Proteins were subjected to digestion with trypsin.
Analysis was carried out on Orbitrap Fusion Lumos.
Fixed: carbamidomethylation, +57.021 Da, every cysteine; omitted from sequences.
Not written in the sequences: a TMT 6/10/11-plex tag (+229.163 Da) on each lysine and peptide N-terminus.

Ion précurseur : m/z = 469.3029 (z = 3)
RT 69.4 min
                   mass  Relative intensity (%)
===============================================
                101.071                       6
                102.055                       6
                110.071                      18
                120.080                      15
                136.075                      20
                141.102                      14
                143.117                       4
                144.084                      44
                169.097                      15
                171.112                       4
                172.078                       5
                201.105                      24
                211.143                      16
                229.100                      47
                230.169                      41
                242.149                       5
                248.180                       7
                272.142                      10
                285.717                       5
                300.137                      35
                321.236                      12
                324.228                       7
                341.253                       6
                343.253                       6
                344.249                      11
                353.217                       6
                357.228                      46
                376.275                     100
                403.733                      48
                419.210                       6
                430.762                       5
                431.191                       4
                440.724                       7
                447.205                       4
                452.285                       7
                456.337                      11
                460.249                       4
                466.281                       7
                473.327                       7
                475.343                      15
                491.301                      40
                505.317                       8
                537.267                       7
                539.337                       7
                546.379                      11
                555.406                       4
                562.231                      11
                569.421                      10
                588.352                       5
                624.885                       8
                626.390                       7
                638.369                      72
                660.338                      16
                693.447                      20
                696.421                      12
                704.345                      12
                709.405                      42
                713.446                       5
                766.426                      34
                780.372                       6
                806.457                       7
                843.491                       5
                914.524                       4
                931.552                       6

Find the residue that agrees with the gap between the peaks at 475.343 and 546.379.
A residue mass of 71.037, that of alanine (A), matches the observed gap of 71.036.

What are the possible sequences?
RVIDFAVK, high, 99%

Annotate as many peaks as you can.
y1 376.275
b4²⁺ 357.228
whole tag 230.169
y4 693.447
y2 475.343
imm F 120.080
b4-NH3 696.421
y3 546.379
b6²⁺ 466.281
b6 931.552
b4 713.446
b5-NH3 843.491
b5²⁺ 430.762
b6-NH3 914.524

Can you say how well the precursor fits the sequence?
With a calculated m/z of 469.3026, the error comes to +0.7 ppm.

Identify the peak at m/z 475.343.
The m/z 475.343 peak is y2, meaning the last 2 residues (VK), charge 1+.

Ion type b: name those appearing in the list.
b4, b5 and b6.

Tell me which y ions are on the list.
y1, y2, y3 and y4.